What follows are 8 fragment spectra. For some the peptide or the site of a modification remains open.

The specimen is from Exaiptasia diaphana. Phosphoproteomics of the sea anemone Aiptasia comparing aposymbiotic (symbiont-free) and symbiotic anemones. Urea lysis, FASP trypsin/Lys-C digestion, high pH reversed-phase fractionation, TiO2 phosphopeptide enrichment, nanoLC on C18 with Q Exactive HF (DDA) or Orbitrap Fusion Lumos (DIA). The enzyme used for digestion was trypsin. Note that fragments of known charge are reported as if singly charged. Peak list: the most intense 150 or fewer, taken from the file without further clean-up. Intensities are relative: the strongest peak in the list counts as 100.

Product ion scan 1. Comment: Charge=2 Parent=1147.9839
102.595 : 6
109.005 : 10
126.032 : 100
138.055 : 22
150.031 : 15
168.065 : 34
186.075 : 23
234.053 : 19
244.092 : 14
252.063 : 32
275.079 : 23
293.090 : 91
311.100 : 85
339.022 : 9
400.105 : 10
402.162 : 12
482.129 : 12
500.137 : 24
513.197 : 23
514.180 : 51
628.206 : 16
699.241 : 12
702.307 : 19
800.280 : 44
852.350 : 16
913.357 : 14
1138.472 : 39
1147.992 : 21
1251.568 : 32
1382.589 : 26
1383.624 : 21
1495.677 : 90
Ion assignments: y4-H3PO4 = 402.162 | y4-H2O = 482.129 | y4 = 500.137 | y5 = 628.206 | y6 = 699.241 | y7-H3PO4 = 702.307 | y7 = 800.280 | b7 = 852.350 | y8 = 913.357 | b10 = 1138.472 | b11 = 1251.568 | b12 = 1382.589 | b13 = 1495.677
Candidate: HDEQDLNTGQLMITAQQDS(+79.97)A 85%; else something unlisted 15%
Mass error: +0.4 ppm; Bonds covered: 8 of 19; Source protein: G-protein coupled receptors family 1 profile domain-containing protein (A0A913Y6U9); Protein's organism: Exaiptasia diaphana

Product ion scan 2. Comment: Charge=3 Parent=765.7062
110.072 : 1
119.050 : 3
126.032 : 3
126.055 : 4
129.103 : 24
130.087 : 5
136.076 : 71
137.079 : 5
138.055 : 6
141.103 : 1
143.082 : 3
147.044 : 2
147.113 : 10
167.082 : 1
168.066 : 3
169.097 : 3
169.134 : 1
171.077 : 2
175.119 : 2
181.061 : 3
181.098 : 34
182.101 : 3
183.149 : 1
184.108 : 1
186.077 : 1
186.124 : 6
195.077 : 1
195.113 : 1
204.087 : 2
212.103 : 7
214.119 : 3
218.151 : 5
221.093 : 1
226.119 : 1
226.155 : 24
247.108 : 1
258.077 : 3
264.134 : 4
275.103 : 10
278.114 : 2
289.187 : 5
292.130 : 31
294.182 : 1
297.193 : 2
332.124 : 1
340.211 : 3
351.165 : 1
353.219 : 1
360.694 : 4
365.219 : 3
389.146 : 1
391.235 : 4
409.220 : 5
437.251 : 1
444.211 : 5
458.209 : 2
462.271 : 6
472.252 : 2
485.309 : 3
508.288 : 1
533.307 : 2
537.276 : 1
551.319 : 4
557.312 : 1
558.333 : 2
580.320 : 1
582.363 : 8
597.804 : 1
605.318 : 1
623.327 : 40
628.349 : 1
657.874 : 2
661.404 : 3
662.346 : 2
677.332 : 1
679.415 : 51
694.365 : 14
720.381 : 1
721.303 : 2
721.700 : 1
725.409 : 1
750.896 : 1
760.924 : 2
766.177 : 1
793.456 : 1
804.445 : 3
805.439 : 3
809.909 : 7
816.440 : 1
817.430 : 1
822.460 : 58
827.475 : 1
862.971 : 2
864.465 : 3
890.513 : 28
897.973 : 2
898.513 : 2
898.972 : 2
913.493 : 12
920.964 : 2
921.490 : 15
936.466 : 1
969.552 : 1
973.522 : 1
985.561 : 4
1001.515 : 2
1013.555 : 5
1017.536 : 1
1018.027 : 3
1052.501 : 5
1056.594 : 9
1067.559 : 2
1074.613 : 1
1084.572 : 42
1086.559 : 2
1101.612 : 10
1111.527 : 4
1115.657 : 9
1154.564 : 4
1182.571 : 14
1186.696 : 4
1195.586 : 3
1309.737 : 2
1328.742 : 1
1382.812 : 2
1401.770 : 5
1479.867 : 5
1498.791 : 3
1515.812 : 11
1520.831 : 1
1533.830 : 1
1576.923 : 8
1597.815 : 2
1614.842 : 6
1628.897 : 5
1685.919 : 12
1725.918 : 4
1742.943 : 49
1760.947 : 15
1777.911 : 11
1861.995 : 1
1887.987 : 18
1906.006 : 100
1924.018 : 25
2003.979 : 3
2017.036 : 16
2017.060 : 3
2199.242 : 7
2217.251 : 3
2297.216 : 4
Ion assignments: y1-H2O = 129.103 | y1-NH3 = 130.087 | immonium Y = 136.076 | immonium Y isotope = 137.079 | y1 = 147.113 | internal PP = 195.113 | internal GPG = 212.103 | internal YG = 221.093 | a2 = 264.134 | b2-NH3 = 275.103 | internal YGG = 278.114 | b2 = 292.130 | y5 = 472.252 | y6 = 628.349 | y13-H3PO4^2+ = 657.874 | y7 = 725.409 | y8-NH3 = 805.439 | y8 = 822.460 | y18^2+ = 920.964 | y20-H3PO4^2+ = 1017.536 | y11-H3PO4 = 1101.612 | y11-NH3 = 1182.571 | y14-H3PO4 = 1401.770 | y15-H3PO4 = 1515.812 | y16-H3PO4 = 1628.897 | y17-H3PO4 = 1685.919 | y18-H3PO4 = 1742.943 | y19-H3PO4 = 1906.006 | y19 = 2003.979
Candidate: YQYGGLNSGRPVT(+79.97)PPRGPGNK 99%
Mass error: +0.5 ppm; Bonds covered: 7 of 20; Source protein: Serine/threonine-protein phosphatase (A0A913XJA3); Protein's organism: Exaiptasia diaphana

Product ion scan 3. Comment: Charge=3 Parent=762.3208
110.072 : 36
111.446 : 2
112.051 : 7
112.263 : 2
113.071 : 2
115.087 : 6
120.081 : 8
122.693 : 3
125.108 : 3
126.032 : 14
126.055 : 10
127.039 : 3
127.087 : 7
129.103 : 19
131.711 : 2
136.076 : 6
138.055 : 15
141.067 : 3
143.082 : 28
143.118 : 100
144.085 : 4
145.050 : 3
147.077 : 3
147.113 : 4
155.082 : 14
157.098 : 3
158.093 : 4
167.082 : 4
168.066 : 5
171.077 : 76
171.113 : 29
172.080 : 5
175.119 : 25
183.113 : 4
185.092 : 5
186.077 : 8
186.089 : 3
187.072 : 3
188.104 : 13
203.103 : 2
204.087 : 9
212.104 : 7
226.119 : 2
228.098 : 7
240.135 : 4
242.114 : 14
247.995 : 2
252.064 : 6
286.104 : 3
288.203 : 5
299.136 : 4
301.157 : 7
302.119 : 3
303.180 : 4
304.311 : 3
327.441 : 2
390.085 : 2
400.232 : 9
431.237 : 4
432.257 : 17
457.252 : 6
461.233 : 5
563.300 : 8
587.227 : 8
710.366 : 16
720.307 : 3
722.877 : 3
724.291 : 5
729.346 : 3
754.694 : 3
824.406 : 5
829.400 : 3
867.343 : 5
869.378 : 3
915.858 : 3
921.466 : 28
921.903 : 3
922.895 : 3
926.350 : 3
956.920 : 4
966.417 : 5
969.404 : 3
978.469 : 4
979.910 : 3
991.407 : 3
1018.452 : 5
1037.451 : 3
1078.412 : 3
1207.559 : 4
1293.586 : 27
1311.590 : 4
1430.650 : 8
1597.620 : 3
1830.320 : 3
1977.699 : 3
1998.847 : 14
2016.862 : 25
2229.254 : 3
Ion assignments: immonium H = 110.072 | immonium F = 120.081 | a2 = 143.118 | y1-NH3 = 158.093 | b2 = 171.113 | y1 = 175.119 | internal PN = 212.104 | b3-H2O = 240.135 | y4 = 432.257 | y8^2+ = 461.233 | y5 = 563.300 | y6 = 710.366 | y7 = 824.406 | y8 = 921.466 | y17-H3PO4^2+ = 921.903 | y12-H3PO4 = 1293.586 | y13-H3PO4 = 1430.650 | y19-H3PO4 = 2016.862
Candidate: GISSSGMHHSDS(+79.97)TPNFMGLSR 40%; else GISSSGMHHSDST(+79.97)PNFMGLSR 35%; else GISSSGMHHS(+79.97)DSTPNFMGLSR 20%

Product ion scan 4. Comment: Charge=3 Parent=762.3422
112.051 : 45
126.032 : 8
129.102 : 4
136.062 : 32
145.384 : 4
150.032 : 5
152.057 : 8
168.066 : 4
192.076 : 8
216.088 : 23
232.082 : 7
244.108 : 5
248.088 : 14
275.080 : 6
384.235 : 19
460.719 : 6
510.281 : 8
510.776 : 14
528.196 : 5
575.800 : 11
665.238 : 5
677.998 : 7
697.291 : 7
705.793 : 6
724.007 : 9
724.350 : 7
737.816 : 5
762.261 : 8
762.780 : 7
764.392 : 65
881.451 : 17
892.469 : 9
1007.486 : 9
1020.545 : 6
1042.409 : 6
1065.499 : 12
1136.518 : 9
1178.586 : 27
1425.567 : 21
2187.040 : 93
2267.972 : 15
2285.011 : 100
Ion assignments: b10^2+ = 697.291 | y6 = 764.392 | y7 = 892.469 | y8 = 1007.486 | y9 = 1136.518 | prec = 2285.011
Candidate: RYSY(+79.97)EKEIEDQPYTEVR 45%; else RY(+79.97)SYEKEIEDQPYTEVR 25%; else RYS(+79.97)YEKEIEDQPYTEVR 20%

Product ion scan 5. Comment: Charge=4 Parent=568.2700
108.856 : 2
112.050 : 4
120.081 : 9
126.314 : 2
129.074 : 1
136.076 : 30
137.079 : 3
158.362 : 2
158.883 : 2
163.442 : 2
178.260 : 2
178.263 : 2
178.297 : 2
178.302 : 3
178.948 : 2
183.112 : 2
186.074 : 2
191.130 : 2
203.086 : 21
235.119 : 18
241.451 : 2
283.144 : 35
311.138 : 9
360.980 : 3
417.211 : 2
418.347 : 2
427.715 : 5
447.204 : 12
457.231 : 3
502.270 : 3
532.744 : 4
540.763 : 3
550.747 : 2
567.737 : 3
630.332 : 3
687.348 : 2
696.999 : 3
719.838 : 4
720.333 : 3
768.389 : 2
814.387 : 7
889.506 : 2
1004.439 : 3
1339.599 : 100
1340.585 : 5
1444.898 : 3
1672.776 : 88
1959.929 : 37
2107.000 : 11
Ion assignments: immonium F = 120.081 | immonium Y = 136.076 | immonium Y isotope = 137.079 | internal PH = 235.119 | a2 = 283.144 | b2 = 311.138 | y7^2+ = 427.715 | y12^3+ = 447.204 | b8-H2O^2+ = 457.231 | y4 = 502.270 | y5 = 630.332 | y13^2+ = 719.838 | b7-H2O = 814.387 | y12 = 1339.599 | y15 = 1672.776 | y18 = 1959.929 | y19 = 2107.000
Candidate: YFTSVPHVPGSDESHQQAQR 90%
Mass error: -0.1 ppm; Bonds covered: 8 of 19

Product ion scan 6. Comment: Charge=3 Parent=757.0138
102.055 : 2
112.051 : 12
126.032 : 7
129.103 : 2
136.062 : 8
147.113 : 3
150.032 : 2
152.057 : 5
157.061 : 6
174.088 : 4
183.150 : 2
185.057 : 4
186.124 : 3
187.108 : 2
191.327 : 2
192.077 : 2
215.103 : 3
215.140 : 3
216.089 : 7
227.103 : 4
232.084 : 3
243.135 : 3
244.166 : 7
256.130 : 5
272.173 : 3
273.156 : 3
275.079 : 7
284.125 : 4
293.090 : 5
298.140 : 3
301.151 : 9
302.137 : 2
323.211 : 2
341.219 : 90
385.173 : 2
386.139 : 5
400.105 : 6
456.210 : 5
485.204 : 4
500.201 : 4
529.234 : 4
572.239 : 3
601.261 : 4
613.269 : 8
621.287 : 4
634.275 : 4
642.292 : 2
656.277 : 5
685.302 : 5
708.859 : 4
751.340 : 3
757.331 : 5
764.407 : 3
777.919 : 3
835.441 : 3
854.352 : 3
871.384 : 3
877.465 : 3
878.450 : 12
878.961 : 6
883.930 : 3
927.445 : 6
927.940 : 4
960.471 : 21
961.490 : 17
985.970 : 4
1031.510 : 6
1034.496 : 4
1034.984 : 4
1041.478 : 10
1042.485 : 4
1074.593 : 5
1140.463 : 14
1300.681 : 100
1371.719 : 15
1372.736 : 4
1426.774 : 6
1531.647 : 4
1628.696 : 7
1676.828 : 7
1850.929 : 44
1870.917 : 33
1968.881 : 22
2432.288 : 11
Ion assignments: immonium E = 102.055 | y1-H2O = 129.103 | y1 = 147.113 | a2 = 174.088 | b2-NH3 = 185.057 | internal VD-CO = 187.108 | internal VD = 215.103 | internal IT = 215.140 | internal PE = 227.103 | internal EI = 243.135 | y2 = 244.166 | a3 = 273.156 | b3-NH3 = 284.125 | internal APE = 298.140 | b3 = 301.151 | y3-H2O = 323.211 | y3 = 341.219 | b5-H3PO4 = 485.204 | prec-NH3^3+ = 751.340 | b9-H3PO4 = 871.384 | y16-H3PO4^2+ = 878.450 | y16^2+ = 927.445 | y16^2+ isotope = 927.940 | y8 = 961.490 | y9 = 1074.593 | y11 = 1300.681 | y12 = 1371.719 | y17-H3PO4 = 1870.917 | y17 = 1968.881
Candidate: SNVDS(+79.97)DSLAPEITFEKDPPK 55%; else SNVDSDS(+79.97)LAPEITFEKDPPK 40%
Source protein: Son of sevenless homolog 1 (A0A913X7I1); Protein's organism: Exaiptasia diaphana

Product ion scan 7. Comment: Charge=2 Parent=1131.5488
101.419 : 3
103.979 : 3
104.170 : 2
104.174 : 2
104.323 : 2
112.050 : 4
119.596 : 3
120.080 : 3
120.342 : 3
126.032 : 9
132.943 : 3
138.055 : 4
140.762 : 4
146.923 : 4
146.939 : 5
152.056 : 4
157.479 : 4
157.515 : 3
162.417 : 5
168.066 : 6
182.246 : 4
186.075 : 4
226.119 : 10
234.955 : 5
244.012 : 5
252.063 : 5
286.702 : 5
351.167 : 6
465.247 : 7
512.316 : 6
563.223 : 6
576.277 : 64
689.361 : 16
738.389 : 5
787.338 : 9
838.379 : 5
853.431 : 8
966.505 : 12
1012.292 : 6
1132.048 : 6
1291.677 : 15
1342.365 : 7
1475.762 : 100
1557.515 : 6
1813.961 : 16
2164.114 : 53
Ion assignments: internal PQ = 226.119 | b4-H3PO4 = 351.167 | b6-H3PO4 = 576.277 | b7-H3PO4 = 689.361 | y15^2+ = 738.389 | b7 = 787.338 | y9 = 853.431 | y10 = 966.505 | y13 = 1291.677 | y15 = 1475.762 | y18 = 1813.961
Candidate: (-17.03)-QLGS(+79.97)PQLPSPLDIGAGAGEVHR 90%
Mass error: -0.5 ppm; Bonds covered: 5 of 21; Source protein: E3 ubiquitin-protein ligase UNKL (A0A913X8F1); Protein's organism: Exaiptasia diaphana

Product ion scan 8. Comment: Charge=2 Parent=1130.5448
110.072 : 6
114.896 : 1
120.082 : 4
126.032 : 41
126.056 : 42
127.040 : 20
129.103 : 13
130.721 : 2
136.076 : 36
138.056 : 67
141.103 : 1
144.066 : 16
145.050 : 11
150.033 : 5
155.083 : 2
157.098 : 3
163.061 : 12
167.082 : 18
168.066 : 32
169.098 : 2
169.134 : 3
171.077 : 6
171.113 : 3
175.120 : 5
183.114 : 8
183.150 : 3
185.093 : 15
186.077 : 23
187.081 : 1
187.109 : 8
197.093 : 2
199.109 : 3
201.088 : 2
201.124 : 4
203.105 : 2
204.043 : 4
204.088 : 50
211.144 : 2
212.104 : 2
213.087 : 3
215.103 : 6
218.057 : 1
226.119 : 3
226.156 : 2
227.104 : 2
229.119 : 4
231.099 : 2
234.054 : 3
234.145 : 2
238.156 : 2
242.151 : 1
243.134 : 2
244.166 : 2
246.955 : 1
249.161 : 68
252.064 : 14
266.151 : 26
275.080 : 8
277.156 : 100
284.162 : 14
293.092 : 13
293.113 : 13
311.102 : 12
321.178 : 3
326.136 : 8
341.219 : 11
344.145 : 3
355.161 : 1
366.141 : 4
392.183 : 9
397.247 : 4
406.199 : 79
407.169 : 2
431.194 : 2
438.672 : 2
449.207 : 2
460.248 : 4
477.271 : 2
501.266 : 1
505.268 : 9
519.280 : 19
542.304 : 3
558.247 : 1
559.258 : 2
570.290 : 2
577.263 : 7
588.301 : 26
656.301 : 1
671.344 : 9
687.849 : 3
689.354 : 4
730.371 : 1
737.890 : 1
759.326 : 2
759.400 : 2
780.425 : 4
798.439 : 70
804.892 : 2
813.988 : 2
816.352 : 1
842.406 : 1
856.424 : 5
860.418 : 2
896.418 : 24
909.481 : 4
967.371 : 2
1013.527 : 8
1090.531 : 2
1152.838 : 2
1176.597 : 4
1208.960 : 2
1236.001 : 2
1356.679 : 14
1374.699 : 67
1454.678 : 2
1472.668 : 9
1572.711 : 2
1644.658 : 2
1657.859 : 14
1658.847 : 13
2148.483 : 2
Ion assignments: y1-H2O = 129.103 | immonium Y = 136.076 | internal PS-CO = 157.098 | internal PS-H2O = 167.082 | internal SV-H2O = 169.098 | internal PT-CO = 171.113 | internal PL-CO = 183.150 | internal PS = 185.093 | internal SV = 187.109 | internal PT = 199.109 | internal EV-CO = 201.124 | internal PL = 211.144 | internal QP = 226.119 | internal EV = 229.119 | y2 = 234.145 | a2 = 249.161 | internal VPS-H2O = 266.151 | b2 = 277.156 | internal VPS = 284.162 | internal YE = 293.113 | y3 = 321.178 | internal YEV = 392.183 | b3 = 406.199 | internal PTYS = 449.207 | a4 = 477.271 | y5-H2O = 501.266 | b4 = 505.268 | y5 = 519.280 | internal PTYSQ = 577.263 | y6-H3PO4 = 588.301 | b6-H2O = 671.344 | y13-H3PO4^2+ = 687.849 | b6 = 689.354 | y8-H3PO4 = 798.439 | y8 = 896.418 | y10-H3PO4 = 1013.527 | y11-H3PO4 = 1176.597 | y13-H3PO4 = 1374.699 | y13 = 1472.668 | y16-H3PO4 = 1657.859
Candidate: LYEVPSVPTYSQPLS(+79.97)PTSSK 99%
Mass error: +1.7 ppm; Bonds covered: 9 of 19